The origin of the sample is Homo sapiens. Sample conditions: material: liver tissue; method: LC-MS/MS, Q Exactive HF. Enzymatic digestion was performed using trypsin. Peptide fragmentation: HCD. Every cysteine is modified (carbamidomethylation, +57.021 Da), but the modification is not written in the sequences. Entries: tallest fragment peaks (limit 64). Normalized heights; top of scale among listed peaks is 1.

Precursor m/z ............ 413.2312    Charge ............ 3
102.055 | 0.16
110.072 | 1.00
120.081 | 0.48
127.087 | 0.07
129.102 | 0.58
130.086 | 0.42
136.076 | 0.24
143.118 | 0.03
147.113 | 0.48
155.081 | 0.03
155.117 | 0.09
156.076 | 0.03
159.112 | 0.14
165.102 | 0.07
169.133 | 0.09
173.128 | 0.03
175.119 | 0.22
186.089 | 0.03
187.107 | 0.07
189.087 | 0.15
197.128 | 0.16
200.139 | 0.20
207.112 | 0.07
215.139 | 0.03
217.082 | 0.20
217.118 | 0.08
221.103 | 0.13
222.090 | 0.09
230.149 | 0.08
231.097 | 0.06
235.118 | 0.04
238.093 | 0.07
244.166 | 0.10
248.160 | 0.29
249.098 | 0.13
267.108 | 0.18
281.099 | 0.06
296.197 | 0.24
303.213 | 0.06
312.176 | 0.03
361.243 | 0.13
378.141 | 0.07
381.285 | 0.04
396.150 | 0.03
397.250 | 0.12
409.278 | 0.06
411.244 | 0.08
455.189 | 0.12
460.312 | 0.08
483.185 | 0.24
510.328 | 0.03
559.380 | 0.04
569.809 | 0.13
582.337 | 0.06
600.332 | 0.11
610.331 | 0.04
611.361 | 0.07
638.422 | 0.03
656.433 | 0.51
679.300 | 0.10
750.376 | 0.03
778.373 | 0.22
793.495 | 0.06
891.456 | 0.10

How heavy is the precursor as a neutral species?
Result 1236.672 Da; calc: (m/z − 1.00728) × 3.

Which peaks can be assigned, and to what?
Imm-E (102.055), Imm-H (110.072), y1-18 (129.102), y1-17 (130.086), y1 (147.113), a2 (159.112), int. PV-28 (169.133), b2 (187.107), int. SQ[+0.9840]-28 (189.087), int. PV (197.128), int. LT (215.139), int. SQ[+0.9840] (217.082), y2-18 (230.149), int. HP (235.118), y2 (248.160), int. EH-18 (249.098), int. EH (267.108), int. PVV (296.197), y3 (361.243), int. Q[+0.9840]EH-18 (378.141), int. Q[+0.9840]EH (396.150), y7(2+) (397.250), int. PVVL (409.278), y4 (460.312), int. SQ[+0.9840]EH (483.185), int. PVVLT (510.328), y5 (559.380), y10(2+) (569.809), y6-18 (638.422), y6 (656.433), b6 (679.300), a7 (750.376), b7 (778.373), y7 (793.495)

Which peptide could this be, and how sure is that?
1. VSQ[+0.9840]EHPVVLTK (99%)